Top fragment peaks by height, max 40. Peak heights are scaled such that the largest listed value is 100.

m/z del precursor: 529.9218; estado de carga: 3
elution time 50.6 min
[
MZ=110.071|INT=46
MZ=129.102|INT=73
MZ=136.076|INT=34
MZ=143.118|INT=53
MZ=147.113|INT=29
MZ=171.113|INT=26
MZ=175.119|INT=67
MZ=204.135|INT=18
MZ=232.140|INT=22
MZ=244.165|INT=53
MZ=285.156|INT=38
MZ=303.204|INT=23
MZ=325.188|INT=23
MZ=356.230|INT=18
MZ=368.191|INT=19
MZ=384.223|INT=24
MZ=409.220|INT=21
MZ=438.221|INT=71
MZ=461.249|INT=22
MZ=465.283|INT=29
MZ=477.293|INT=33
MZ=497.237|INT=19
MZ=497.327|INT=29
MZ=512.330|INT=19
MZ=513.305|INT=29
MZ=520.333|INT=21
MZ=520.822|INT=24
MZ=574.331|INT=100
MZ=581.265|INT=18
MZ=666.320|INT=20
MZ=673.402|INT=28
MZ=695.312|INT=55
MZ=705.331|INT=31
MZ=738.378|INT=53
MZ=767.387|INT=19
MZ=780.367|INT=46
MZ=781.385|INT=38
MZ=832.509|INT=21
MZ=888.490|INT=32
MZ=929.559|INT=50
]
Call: HGESLGNINEQAYR (0.85) or HGESLGNLNEQAYR (0.05)
I/L variants: identical fragment masses.
Theoretical neutral mass: 1586.7437 Da
Mass error: -0.1 ppm
Share of listed intensity explained: 30%
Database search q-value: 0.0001
Observed mass: 1586.744 Da
Marked peaks (top candidate): 110.071 is immonium H; 136.076 is immonium Y; 175.119 is y1; 285.156 is internal LGN; 409.220 is y3; 438.221 is y7-H2O++; 581.265 is b6; 666.320 is y5; 695.312 is b7; 780.367 is y6

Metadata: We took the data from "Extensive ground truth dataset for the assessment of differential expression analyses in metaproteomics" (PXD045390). The proteins had been digested by trypsin. Fragment spectra were generated by HCD and measured on Orbitrap Exploris 480.